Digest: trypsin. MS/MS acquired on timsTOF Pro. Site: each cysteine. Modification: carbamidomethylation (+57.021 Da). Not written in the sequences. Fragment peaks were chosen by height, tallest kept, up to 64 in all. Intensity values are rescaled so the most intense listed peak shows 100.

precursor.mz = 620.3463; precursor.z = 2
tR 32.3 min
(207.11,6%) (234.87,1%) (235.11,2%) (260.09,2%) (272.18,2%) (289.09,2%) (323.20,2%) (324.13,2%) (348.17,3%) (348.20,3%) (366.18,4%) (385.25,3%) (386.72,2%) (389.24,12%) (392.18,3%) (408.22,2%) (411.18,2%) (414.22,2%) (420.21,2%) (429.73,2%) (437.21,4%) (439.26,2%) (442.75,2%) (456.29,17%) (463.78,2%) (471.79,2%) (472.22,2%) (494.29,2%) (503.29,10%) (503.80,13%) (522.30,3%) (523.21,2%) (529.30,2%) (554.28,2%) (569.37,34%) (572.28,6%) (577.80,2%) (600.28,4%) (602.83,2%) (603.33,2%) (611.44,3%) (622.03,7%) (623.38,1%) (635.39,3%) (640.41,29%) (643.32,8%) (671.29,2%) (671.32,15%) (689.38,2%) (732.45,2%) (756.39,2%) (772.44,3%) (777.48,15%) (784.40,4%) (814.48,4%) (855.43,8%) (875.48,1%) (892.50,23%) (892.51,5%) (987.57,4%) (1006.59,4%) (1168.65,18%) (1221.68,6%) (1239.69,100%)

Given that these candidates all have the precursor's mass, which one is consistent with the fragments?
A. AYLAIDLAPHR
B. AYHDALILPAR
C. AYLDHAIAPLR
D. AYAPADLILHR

AYLDHAIAPLR, labeled C.

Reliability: 99%
Identified fragments: 207.11 a2, 235.11 b2, 348.20 b3, 366.18 internal LDH, 385.25 y3, 389.24 y7²⁺, 392.18 internal YLD, 437.21 internal LDHA, 439.26 y4-NH3, 456.29 y4, 494.29 y9-H2O²⁺, 503.29 y9²⁺, 569.37 y5, 572.28 a5, 600.28 b5, 623.38 y6-NH3, 640.41 y6, 643.32 a6, 671.32 b6, 777.48 y7, 784.40 b7, 855.43 b8, 875.48 y8-NH3, 892.50 y8, 987.57 y9-H2O, 1168.65 y10, 1239.69 precursor